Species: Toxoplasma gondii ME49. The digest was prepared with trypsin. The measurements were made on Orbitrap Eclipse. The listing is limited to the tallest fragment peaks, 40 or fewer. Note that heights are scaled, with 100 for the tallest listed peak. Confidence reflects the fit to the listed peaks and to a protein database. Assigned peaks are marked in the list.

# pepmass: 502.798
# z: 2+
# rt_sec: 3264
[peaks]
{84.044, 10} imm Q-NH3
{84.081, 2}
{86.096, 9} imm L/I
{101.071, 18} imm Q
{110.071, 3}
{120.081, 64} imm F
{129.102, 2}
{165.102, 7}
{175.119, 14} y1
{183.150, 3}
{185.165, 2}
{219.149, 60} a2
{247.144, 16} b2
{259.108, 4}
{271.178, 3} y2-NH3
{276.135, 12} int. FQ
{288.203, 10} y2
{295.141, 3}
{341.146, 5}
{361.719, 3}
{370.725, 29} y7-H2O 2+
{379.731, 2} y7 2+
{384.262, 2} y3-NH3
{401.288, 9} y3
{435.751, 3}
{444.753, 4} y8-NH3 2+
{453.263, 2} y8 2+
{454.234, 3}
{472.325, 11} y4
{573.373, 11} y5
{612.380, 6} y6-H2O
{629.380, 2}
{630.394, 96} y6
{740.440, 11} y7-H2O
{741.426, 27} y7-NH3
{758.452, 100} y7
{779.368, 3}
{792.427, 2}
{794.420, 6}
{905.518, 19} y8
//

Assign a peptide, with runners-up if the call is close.
VFQGTALLR
How sure: secure, 99%

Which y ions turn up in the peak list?
y1, y2, y3, y4, y5, y6, y7 and y8.